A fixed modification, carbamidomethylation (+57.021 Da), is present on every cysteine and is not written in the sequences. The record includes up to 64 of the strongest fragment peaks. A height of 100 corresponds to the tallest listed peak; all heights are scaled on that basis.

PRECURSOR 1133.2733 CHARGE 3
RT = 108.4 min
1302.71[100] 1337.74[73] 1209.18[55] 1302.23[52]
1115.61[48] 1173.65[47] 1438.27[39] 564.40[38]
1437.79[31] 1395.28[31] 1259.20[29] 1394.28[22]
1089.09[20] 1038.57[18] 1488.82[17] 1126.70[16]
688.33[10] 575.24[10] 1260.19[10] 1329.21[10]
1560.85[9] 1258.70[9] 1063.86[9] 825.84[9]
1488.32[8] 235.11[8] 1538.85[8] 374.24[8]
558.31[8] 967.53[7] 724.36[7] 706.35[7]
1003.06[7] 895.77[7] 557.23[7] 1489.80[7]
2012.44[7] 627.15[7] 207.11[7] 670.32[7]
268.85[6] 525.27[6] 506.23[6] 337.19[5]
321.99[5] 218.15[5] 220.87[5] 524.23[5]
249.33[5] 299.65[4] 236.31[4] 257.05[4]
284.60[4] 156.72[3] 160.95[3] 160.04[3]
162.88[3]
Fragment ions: y2 at 218.15, y4 at 374.24, y11 at 1115.61, y11²⁺ at 558.31, y23²⁺ at 1173.65, y24²⁺ at 1209.18, y25²⁺ at 1258.70, y26²⁺ at 1302.23, y27²⁺ at 1337.74, y28²⁺ at 1394.28, y29²⁺ at 1437.79, y30²⁺ at 1488.32, y31²⁺ at 1538.85, b2 at 235.11, b5 at 524.23, b7 at 724.36, y27-NH3²⁺ at 1329.21, b5-H2O at 506.23, b7-H2O at 706.35, a2 at 207.11, y30²⁺ isotope at 1488.82
Matches:
1) AYSTTSIASVAGLTAAAYRVTLNPPGTFLEGVAK (90%)
Calculated mass: 3396.7929 Da; Matched intensity: 49%; Protein match: NADH dehydrogenase [ubiquinone] 1 alpha subcomplex subunit 11 (NDUFA11, Q86Y39); Residues: 22-55; Taxon: Homo sapiens; Neutral mass: 3396.798 Da; Stretches of unproven order: A1-Y2, G12-N23, P24-E30, G31-V32, A33-K34

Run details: Organism(s): Homo sapiens. Conditions of this sample: strain: NB4; material: cells; medium: RPMI-1640; method: label-free nanoLC-MS/MS, Q Exactive, Top10 HCD. Cleavage enzyme: trypsin. Fragmentation was done with HCD.